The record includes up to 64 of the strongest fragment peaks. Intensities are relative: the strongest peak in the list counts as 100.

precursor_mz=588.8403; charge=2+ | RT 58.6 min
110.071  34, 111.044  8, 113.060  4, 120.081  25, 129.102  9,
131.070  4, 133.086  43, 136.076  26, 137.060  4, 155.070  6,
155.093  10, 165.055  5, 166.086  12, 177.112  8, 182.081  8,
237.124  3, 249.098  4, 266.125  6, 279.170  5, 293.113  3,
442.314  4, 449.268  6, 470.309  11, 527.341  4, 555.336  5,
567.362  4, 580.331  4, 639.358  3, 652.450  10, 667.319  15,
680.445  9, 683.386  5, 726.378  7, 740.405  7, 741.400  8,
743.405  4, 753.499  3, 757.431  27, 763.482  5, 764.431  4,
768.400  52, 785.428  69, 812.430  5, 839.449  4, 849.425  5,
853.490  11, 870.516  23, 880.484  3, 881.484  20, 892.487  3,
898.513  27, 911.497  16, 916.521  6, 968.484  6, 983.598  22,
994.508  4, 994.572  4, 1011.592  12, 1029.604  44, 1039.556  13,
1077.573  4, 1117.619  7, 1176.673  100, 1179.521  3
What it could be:
- RLRETEILF, 99%
Mods: none | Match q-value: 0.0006 | Source protein: Nucleolar protein 6 (NOL6, Q9H6R4) | Location: 71-79
Ion assignments:
166.09 y1
279.17 y2
555.34 b4
785.43 b6
898.51 b7
1011.59 b8
639.36 b5-NH3
768.40 b6-NH3
881.48 b7-NH3
994.57 b8-NH3
527.34 a4
757.43 a6
870.52 a7
983.60 a8
580.33 p-NH3 2+
1176.67 p
120.08 imm F

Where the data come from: Organism: Homo sapiens. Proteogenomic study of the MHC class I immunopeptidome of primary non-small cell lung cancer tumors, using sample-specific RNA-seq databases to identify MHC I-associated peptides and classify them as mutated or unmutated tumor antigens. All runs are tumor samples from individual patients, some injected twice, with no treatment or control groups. The sample: material: lung tumor tissue; clinical group: non-small cell lung carcinoma; extract: MHC class I immunoprecipitation (W6/32), eluted peptides. The peptides were measured without protease digestion. The data come from orbitrap.